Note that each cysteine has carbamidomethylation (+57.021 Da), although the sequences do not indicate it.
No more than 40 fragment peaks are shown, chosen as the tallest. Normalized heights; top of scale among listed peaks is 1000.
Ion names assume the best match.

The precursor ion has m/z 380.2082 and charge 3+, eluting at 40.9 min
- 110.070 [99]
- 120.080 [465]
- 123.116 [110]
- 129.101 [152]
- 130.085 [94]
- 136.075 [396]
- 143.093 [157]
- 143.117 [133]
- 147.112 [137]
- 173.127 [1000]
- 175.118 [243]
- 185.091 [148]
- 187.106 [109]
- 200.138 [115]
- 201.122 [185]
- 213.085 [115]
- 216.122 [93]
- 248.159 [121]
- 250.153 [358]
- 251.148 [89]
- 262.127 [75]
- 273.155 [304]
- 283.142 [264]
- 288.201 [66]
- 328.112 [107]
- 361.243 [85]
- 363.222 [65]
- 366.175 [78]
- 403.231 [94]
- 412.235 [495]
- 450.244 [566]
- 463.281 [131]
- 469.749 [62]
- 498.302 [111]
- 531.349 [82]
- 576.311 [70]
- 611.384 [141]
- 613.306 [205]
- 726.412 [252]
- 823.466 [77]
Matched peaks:
173.127	a2
412.235	y7++
726.412	y6
201.122	b2
129.101	y1-H2O
611.384	y5
147.112	y1
248.159	y2
498.302	y4
328.112	internal DPD
110.070	immonium H
130.085	y1-NH3
403.231	y7-H2O++
361.243	y3
366.175	internal DLH
823.466	y7
576.311	internal PDLHL
469.749	y8++
Suggested sequence: SLDPDLHLTK (99%)
Modifications: none | Formula: C50H83N13O17 | Error: -0.2 ppm | Explained intensity: 44% | Backbone bonds with an ion: 8 of 9 | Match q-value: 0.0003 | Protein's organism: Homo sapiens | Observed mass: 1137.603 Da | Order not fixed by the main ion series: S1-L2

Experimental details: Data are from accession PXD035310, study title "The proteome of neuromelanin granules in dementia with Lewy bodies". The biological material was derived from Homo sapiens. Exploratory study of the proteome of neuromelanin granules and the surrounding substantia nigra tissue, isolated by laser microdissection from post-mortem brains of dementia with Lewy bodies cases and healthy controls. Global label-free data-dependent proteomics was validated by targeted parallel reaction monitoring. Proteolysis: trypsin. Spectra were recorded on Orbitrap Fusion Lumos using HCD fragmentation.